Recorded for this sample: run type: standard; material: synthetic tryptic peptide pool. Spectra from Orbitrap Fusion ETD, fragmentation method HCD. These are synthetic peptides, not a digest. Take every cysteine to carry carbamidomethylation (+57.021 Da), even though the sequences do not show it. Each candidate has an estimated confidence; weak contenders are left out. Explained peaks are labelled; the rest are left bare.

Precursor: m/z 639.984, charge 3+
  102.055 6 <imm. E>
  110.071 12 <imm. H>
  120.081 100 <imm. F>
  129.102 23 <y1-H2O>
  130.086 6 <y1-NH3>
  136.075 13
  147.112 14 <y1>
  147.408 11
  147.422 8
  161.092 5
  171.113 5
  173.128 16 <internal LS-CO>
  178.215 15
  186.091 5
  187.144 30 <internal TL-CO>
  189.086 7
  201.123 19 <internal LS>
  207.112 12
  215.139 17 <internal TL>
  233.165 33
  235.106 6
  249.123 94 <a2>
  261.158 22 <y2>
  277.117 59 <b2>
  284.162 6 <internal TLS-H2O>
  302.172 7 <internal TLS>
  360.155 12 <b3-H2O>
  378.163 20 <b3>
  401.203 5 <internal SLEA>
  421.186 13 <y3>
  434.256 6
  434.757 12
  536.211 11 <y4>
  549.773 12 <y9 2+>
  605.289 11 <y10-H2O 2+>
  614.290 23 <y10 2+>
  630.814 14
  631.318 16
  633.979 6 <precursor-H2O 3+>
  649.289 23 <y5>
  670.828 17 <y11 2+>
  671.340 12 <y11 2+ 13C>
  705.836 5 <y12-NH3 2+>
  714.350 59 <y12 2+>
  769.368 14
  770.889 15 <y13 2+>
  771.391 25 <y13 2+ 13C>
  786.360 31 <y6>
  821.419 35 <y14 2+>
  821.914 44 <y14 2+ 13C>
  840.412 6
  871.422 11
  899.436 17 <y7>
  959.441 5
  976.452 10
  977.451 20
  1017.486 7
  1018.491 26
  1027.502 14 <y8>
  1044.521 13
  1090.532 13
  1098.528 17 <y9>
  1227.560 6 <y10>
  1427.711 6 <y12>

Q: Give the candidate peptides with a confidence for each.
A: FETLSLEAQLHLDCNK (high, 99%)

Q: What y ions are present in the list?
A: y1, y2, y3, y4, y5, y6, y7, y8, y9, y10, y11, y12, y13 and y14.

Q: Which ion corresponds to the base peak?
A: Peak m/z 120.081 -> imm. F: the immonium ion of phenylalanine.

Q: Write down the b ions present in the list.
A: b2 and b3.

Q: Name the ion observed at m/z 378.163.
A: The ion b3 gives the peak at m/z 378.163; it corresponds to the first 3 residues (FET), charge 1+.